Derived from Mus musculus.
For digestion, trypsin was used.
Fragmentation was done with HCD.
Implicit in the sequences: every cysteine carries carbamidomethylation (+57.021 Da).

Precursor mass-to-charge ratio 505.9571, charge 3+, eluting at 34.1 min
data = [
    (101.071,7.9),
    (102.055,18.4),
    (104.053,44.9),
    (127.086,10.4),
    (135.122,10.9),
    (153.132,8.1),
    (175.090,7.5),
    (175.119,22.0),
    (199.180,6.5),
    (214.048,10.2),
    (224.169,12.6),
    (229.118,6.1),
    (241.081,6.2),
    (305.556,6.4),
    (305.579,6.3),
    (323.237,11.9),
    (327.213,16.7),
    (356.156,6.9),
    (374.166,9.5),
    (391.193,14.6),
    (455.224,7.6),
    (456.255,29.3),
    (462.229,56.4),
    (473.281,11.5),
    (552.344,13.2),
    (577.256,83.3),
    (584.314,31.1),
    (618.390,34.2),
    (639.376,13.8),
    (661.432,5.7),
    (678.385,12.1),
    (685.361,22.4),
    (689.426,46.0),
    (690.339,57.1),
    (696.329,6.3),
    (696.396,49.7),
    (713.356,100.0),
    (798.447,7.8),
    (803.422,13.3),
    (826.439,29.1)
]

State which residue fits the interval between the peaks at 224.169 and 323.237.
The difference is 99.068, which corresponds to valine (V), residue mass 99.068.

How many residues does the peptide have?
16 residues in total.

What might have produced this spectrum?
{"K(+6)AEIGIAMGSGTAVAK(+6)": 0.99}

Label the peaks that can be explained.
mz,ion
102.06,Imm-E
104.05,Imm-M
135.12,y1-H2O+
153.13,y1+
224.17,y2+
323.24,y3+
552.34,y6+
618.39,b6+
639.38,y7+
661.43,a7+
678.39,y8-H2O+
689.43,b7+
696.40,y8+

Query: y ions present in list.
y1, y2, y3, y6, y7 and y8.

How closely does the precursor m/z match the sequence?
m/z calculated: 505.9583. Resulting error: -2.3 ppm.

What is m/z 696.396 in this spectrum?
Assignment for m/z 696.396: y8+, i.e. the last 8 residues (GSGTAVAK), charge 1+.